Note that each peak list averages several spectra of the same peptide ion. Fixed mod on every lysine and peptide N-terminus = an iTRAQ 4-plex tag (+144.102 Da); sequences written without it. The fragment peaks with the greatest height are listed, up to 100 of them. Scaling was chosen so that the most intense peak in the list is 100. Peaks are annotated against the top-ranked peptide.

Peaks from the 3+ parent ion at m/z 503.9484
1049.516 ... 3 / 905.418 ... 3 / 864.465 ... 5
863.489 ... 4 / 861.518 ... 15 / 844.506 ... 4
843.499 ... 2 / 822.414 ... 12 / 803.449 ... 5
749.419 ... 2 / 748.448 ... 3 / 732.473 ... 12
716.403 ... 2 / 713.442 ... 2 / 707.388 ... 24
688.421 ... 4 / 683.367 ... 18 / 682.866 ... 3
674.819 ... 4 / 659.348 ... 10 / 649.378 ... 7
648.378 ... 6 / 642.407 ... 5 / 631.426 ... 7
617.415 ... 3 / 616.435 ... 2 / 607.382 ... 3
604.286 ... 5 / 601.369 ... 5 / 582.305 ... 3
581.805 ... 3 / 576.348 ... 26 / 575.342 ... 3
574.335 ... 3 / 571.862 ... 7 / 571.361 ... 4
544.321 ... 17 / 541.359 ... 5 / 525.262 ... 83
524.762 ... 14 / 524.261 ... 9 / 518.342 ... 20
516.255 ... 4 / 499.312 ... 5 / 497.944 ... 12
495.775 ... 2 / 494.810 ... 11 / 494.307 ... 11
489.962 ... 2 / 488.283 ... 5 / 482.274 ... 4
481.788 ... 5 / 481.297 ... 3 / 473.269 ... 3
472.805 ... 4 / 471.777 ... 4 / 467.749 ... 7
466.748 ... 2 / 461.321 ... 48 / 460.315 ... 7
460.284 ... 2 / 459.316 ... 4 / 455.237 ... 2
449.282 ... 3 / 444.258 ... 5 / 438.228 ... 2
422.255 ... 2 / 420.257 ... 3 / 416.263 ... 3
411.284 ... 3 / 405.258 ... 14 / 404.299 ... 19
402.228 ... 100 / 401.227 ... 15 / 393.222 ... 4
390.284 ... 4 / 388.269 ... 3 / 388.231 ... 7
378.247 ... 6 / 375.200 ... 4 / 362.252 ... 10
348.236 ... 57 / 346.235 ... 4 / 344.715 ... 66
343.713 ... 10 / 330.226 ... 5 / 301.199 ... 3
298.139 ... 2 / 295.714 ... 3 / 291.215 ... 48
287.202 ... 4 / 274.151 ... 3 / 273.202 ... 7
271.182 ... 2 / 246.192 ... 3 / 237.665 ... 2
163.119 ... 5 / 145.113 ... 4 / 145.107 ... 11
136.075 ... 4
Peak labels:
mz,ion
145.11,intact tag
237.67,b2^2
273.20,y1-18
287.20,b3^2
291.22,y1
330.23,y2-18
344.72,b4^2
348.24,y2
393.22,b5-18^2
402.23,b5^2
461.32,y3
467.75,b6^2
497.94,precursor-18^3
516.26,b7-18^2
525.26,b7^2
576.35,y4
581.81,b8^2
582.31,b8^2 isotope
688.42,b4
707.39,y5
803.45,b5
822.41,y6
1049.52,b7
Best match: GKVDDMDIGK 99%
Elemental formula: C56[13C]9H112N15[15N]3O20S | Monoisotopic mass: 1508.8234 Da | Matched intensity: 55% | Order not shown by the fragments: G1-K2

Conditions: The sample material stems from Plasmodium falciparum. These are HCD spectra.